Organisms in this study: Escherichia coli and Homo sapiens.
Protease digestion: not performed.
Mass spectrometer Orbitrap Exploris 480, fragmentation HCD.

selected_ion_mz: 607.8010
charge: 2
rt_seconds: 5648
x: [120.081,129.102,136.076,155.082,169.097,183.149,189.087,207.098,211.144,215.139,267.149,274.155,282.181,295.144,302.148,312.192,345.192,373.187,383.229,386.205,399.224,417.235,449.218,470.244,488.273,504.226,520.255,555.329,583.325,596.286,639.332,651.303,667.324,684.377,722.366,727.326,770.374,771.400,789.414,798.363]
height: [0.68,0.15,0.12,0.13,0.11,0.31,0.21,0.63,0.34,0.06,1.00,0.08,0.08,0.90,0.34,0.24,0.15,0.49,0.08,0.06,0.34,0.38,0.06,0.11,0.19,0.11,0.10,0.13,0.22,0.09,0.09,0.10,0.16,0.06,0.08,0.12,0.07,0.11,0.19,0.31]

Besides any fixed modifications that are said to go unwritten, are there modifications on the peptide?
No.

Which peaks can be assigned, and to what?
imm(F) (120.081), internal PG (155.082), internal AP (169.097), internal PL-CO (183.149), y2-H2O (189.087), y2 (207.098), internal PL (211.144), internal LT (215.139), a2 (267.149), internal APL (282.181), b2 (295.144), internal PGF (302.148), internal PLT (312.192), internal PGFA (373.187), internal APLT (383.229), y4-H2O (399.224), y4 (417.235), internal PGFAP (470.244), y5 (488.273), internal PGFAPL (583.325), b6 (727.326), a7 (770.374), y8-H2O (771.400), y8 (789.414), b7 (798.363)

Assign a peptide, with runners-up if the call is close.
FFMPGFAPLTS
Certainty: secure, 99%
Could also be: none close

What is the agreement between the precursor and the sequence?
A theoretical m/z of 607.7994 puts the error at +2.7 ppm.

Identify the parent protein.
Tubulin beta-4A chain (TUBB4A, P04350, Homo sapiens), residues 265 to 275; the same sequence is also encoded elsewhere (other genes: 7).

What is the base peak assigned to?
m/z: 267.149 | Ion: a2 | Description: the first 2 residues (FF), charge 1+, minus CO